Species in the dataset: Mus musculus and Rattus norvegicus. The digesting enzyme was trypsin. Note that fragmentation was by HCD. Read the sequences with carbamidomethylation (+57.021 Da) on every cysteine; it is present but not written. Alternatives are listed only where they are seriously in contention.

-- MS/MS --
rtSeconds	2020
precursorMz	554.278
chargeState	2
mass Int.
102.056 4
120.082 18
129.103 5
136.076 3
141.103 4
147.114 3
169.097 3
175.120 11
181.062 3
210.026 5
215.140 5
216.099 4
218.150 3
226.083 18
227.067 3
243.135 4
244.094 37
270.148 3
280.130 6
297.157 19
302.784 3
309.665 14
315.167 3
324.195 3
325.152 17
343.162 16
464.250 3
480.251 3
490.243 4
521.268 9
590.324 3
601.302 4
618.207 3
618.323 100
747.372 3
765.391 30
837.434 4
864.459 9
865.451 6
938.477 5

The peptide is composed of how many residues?
Residue count: 10.

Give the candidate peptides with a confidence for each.
ENVFPGSTTR (confidence 0.99)

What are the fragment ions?
m/z 618.323: y6
m/z 244.094: b2
m/z 765.391: y7
m/z 120.082: imm F
m/z 226.083: b2-H2O
m/z 325.152: b3-H2O
m/z 343.162: b3
m/z 309.665: y6 2+
m/z 175.120: y1
m/z 864.459: y8
m/z 521.268: y5
m/z 601.302: y6-NH3
m/z 216.099: a2
m/z 102.056: a1
m/z 315.167: a3
m/z 464.250: y4
m/z 227.067: b2-NH3

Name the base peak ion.
Ion: y6. m/z: 618.323. Corresponds to the last 6 residues (PGSTTR), charge 1+.

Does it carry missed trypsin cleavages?
None.